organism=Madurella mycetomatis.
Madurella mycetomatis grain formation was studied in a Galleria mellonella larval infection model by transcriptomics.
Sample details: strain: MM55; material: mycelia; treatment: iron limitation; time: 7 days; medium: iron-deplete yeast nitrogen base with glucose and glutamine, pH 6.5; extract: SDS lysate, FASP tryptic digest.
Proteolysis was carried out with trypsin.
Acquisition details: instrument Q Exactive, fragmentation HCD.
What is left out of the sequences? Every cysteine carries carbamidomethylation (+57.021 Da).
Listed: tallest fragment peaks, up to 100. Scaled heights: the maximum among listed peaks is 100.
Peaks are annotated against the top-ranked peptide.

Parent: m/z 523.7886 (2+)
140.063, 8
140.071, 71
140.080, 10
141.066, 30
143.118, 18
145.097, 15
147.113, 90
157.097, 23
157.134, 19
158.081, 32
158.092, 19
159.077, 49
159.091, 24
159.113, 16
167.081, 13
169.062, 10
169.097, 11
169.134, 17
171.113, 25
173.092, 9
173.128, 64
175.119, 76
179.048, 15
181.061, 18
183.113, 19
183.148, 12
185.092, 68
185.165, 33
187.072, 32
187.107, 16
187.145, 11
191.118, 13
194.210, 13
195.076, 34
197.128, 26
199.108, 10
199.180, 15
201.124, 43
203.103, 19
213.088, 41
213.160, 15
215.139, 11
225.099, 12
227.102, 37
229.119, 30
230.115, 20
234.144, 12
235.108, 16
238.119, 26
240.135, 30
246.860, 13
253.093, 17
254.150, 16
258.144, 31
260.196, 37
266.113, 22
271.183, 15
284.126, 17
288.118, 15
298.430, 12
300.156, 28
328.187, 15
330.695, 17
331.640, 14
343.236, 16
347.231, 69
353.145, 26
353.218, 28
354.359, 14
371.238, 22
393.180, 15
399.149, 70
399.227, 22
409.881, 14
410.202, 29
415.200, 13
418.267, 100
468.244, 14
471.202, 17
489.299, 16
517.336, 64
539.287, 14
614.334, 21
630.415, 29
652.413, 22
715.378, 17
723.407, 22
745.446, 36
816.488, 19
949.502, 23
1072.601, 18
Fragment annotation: y1 +K (147.113); y2 +L (260.196); y3 +S (347.231); y4 +A (418.267); y5 +V (517.336); y6 +L (630.415); y7 +D (745.446); y8 +A (816.488); b2-H2O (213.088); b3-H2O (284.126); b4-H2O (399.149); a2 (203.103); internal VAS-H2O (240.135); internal VAS (258.144); internal TAD (288.118); internal ADL (300.156); internal DLV (328.187); internal ADLV (399.227)
Best hit: ETADLVASLK
P(correct): 99%
Elemental formula: C45H79N11O17 | Share of listed intensity explained: 31% | Cleavages seen: 8 of 9 | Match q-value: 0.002 | Protein: 54S ribosomal protein L12, mitochondrial (MMYC01_201175, A0A175WG70) | Organism: Madurella mycetomatis | Measured neutral mass: 1045.563 Da | Peptide ends: one end was not made by the enzyme | Residues whose order the peaks leave open: E1-T2